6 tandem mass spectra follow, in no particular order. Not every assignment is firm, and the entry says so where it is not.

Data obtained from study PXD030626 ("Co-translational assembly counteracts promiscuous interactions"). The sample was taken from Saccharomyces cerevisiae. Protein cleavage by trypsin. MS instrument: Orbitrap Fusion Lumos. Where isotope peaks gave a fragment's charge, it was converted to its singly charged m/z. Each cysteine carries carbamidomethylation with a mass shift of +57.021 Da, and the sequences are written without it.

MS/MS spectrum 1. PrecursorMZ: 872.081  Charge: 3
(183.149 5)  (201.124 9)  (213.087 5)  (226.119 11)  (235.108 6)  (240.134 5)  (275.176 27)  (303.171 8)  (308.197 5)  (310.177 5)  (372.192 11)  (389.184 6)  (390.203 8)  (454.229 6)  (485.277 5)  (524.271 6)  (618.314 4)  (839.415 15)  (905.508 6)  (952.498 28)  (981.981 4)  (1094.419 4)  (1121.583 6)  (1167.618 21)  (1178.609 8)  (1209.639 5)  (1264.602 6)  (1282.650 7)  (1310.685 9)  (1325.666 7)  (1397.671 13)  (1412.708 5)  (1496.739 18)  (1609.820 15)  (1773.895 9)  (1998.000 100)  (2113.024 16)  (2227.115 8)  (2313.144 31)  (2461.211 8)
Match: ETFDDLEEDPLTGSILDTVDVYK
Probability: 0.90
Bond coverage: 7 of 22
Peak identities: 213.087: b(2)-H2O; 303.171: y(5)-H2O++; 310.177: y(2); 524.271: y(4); 839.415: y(7); 952.498: y(8); 1094.419: b(9); 1209.639: y(11); 1310.685: y(12)

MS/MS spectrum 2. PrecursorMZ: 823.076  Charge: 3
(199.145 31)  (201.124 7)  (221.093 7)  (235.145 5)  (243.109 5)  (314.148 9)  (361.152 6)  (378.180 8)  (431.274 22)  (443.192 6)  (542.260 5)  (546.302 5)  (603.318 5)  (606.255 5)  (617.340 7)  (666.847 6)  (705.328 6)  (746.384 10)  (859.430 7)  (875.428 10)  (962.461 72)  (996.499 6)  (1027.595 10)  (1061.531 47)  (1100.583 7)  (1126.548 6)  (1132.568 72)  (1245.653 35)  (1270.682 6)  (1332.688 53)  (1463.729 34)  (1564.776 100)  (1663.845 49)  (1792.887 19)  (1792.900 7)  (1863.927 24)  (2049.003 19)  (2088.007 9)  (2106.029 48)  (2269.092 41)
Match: VVYGGGAAEVTMSLAVSEEADKQR
Probability: 0.99
Bond coverage: 19 of 23
Peak identities: 199.145: b(2); 201.124: internal VT; 221.093: internal YG; 243.109: internal GGGA; 431.274: y(3); 546.302: y(4); 617.340: y(5); 666.847: y(12)++; 746.384: y(6); 875.428: y(7); 962.461: y(8); 996.499: y(19)++; 1061.531: y(9); 1132.568: y(10); 1245.653: y(11); 1332.688: y(12); 1463.729: y(13); 1564.776: y(14); 1663.845: y(15); 1792.887: y(16); 1863.927: y(17); 2049.003: y(20); 2088.007: y(21)-H2O; 2106.029: y(21); 2269.092: y(22)

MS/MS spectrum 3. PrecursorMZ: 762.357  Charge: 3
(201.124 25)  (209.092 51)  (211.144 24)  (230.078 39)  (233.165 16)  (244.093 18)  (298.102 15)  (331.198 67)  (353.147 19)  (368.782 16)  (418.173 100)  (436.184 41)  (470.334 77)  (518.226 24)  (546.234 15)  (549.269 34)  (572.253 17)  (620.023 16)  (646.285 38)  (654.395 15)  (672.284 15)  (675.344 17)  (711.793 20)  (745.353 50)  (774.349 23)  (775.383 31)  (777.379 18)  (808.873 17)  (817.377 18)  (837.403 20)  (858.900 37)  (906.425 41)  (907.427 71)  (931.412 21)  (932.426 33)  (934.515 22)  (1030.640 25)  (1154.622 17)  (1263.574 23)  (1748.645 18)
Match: TVETMISNSTDTIDKSDASNR
Probability: 0.60
Peak identities: 201.124: b(2); 675.344: b(6); 777.379: y(7)

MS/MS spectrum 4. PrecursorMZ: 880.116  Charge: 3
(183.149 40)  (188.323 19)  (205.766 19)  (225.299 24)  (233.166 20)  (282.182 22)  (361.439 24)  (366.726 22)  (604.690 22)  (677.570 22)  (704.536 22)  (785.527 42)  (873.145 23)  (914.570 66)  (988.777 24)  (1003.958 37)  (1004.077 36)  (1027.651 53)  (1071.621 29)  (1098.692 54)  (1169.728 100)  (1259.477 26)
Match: FLEEDTEM(+15.99)TM(+15.99)PIAAIEALVTLLR
Probability: 0.90
Bond coverage: 6 of 22
Peak identities: 233.166: a(2); 282.182: internal PIA; 785.527: y(7); 914.570: y(8); 1027.651: y(9); 1098.692: y(10); 1169.728: y(11); 1259.477: b(10)

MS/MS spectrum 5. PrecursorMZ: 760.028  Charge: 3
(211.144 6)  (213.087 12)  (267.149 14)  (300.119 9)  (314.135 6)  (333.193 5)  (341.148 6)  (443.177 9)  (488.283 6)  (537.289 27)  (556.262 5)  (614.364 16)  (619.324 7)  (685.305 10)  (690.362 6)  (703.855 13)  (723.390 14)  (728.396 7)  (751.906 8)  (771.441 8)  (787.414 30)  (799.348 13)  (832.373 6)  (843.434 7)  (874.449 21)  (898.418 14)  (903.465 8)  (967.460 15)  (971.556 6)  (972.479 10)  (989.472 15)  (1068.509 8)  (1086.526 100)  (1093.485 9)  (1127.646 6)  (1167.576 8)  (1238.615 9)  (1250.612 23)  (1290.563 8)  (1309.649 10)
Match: FFPTDELENVPDSPAMAQAAK
Probability: 0.90
Bond coverage: 8 of 20
Peak identities: 213.087: internal PD; 267.149: a(2); 300.119: internal PDS; 314.135: internal PTD; 443.177: internal PTDE; 488.283: y(5); 556.262: internal PTDEL; 619.324: y(6); 685.305: internal PTDELE; 690.362: y(7); 787.414: y(8); 874.449: y(9); 989.472: y(10); 1068.509: y(11)-H2O; 1086.526: y(11); 1093.485: b(9); 1167.576: y(12)-H2O

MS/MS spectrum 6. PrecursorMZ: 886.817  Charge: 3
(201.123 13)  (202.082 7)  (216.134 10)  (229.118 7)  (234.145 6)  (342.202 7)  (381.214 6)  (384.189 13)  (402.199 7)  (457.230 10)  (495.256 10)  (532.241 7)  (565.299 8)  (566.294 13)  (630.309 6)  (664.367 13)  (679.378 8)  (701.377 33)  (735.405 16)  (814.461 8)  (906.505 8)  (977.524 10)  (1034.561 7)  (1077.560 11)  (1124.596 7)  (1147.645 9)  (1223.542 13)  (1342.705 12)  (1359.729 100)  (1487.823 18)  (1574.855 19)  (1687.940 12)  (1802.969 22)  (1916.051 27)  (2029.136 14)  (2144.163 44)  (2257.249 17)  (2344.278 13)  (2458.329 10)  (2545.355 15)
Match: LSNSIDILDLSKPDLQNLLANFSK
Probability: 0.99
Bond coverage: 20 of 23
Peak identities: 201.123: b(2); 202.082: internal SN; 216.134: y(2)-H2O; 229.118: internal ID; 234.145: y(2); 342.202: internal IDI; 381.214: y(3); 384.189: b(4)-H2O; 402.199: b(4); 457.230: internal DILD; 495.256: y(4); 566.294: y(5); 630.309: b(6); 679.378: y(6); 735.405: y(13)-H2O++; 906.505: y(8); 1034.561: y(9); 1147.645: y(10); 1342.705: y(12)-NH3; 1359.729: y(12); 1487.823: y(13); 1574.855: y(14); 1687.940: y(15); 1802.969: y(16); 1916.051: y(17); 2029.136: y(18); 2144.163: y(19); 2257.249: y(20); 2344.278: y(21); 2458.329: y(22); 2545.355: y(23)